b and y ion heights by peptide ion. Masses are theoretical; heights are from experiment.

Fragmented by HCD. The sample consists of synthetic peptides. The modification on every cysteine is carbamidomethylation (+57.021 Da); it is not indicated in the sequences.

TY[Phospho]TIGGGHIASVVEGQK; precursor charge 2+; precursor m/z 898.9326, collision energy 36
147.1128 639 y1
332.1928 450 y3
345.0846 999 b2
446.1323 859 b3
461.2354 350 y4
560.3038 300 y5
659.3723 80 y6
676.3701 100 y14^2
746.4043 310 y7
817.4414 619 y8
867.3397 320 b8
930.5255 280 y9
980.4237 100 b9
1067.5844 130 y10
1238.6488 300 y13

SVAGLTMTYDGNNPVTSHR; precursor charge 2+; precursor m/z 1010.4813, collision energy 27
175.1190 200 y1
187.1077 100 b2
258.1448 100 b3
312.1779 200 y2
315.1663 300 b4
399.2099 400 y3
500.2576 400 y4
529.2980 100 b6
696.3787 599 y6
746.3359 100 y13^2
796.8597 300 y14^2
810.4217 200 y7
853.4017 200 y15^2
881.9125 500 y16^2
917.4310 899 y17^2
924.4646 100 y8
981.4861 899 y9
1096.5131 699 y10
1210.5409 100 b12
1259.5763 699 y11
1360.6240 999 y12
1491.6646 699 y13
1592.7122 699 y14

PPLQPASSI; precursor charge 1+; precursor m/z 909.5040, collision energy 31
195.1128 30 b2
219.1339 10 y2
306.1660 20 y3
308.1969 150 b3
436.2554 999 b4
474.2558 330 y5
533.3082 40 b5
602.3144 50 y6
604.3453 100 b6
691.3774 80 b7
778.4094 60 b8
812.4512 80 y8

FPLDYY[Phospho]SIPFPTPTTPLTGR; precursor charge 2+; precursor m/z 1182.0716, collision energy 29
232.1404 20 y2
245.1284 40 b2
333.1881 10 y3
358.2125 20 b3
473.2395 70 b4
543.3250 110 y5
636.3028 30 b5
644.3726 30 y6
842.4730 170 y8
879.3325 80 b6
943.5208 10 y9
966.3645 80 b7
1040.5735 250 y10
1079.4485 190 b8
1187.6418 40 y11
1284.6947 999 y12
1323.5697 30 b10
1397.7787 50 y13
1484.8108 50 y14
1727.8405 20 y15

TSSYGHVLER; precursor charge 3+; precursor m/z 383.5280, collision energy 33
175.1190 549 y1
189.0870 170 b2
304.1616 150 y2
327.1901 599 y5^2
355.7008 480 y6^2
417.2456 769 y3
437.2325 290 y7^2
480.7485 180 y8^2
496.2038 30 b5
516.3140 999 y4
524.2645 80 y9^2
653.3729 280 y5
710.3944 859 y6
873.4577 150 y7
960.4897 10 y8

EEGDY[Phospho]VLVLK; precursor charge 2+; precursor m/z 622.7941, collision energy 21
147.1128 220 y1
259.0925 200 b2
260.1969 809 y2
359.2653 340 y3
431.1409 10 b4
465.2408 110 y7^2
472.3493 250 y4
493.7516 999 y8^2
558.2728 60 y9^2
571.4178 170 y5
814.4474 150 y6
886.3230 10 b7
929.4744 50 y7
985.3914 30 b8
986.4958 290 y8
1098.4755 10 b9

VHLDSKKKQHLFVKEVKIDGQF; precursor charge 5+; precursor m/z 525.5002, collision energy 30
166.0863 999 y1
237.1346 649 b2
350.2187 100 b3
355.1976 20 y9^3
401.2315 40 b10^3
404.7374 30 b7^2
438.9262 180 b11^3
465.2456 410 b4
468.7849 20 b8^2
487.9490 160 b12^3
520.9718 130 b13^3
532.8142 40 b9^2
563.6702 50 b14^3
581.8270 70 y10^2
601.3436 120 b10^2
606.6843 50 b15^3
639.7072 50 b16^3
657.8857 40 b11^2
680.3726 40 b6
682.4055 70 b17^3
720.1002 70 b18^3
731.4199 60 b12^2
758.4424 30 b19^3
777.4496 50 b20^3
780.9541 90 b13^2
909.5229 20 b15^2
959.0571 20 b16^2